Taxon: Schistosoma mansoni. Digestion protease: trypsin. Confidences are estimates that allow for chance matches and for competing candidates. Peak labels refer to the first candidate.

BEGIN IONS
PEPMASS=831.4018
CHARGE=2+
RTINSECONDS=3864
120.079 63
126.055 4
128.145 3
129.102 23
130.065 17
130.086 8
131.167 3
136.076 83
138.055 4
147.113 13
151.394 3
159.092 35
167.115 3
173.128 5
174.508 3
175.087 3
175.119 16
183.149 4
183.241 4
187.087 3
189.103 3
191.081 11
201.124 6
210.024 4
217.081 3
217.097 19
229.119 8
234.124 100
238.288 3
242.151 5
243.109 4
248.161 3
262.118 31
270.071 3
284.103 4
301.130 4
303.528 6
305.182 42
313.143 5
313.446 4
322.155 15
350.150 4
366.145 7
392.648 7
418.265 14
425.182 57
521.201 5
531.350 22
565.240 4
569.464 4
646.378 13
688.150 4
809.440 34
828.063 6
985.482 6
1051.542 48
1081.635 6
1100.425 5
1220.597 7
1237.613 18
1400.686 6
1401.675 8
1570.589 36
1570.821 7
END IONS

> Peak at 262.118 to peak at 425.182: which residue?
Measured gap 163.064 versus residue mass 163.063: a match to tyrosine (Y).

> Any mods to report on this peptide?
Modifications to report: none.

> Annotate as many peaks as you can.
| m/z | ion |
|---|---|
| 120.079 | imm(F) |
| 129.102 | y(1)-H2O |
| 130.086 | y(1)-NH3 |
| 136.076 | imm(Y) |
| 147.113 | y(1) |
| 159.092 | imm(W) |
| 201.124 | int. DL-CO |
| 229.119 | int. DL |
| 234.124 | a(2) |
| 243.109 | int. NQ |
| 248.161 | y(2) |
| 262.118 | b(2) |
| 301.130 | int. WN |
| 305.182 | y(3) |
| 322.155 | int. YW-CO |
| 350.150 | int. YW |
| 418.265 | y(4) |
| 425.182 | b(3) |
| 521.201 | int. NQYD |
| 531.350 | y(5) |
| 646.378 | y(6) |
| 809.440 | y(7) |
| 1051.542 | y(9) |
| 1220.597 | y(10)-NH3 |
| 1237.613 | y(10) |
| 1400.686 | y(11) |

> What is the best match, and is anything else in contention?
* NFYWNQYDLIGTK | 99%

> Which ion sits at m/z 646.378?
The signal at m/z 646.378 corresponds to y(6), namely the last 6 residues (DLIGTK), charge 1+.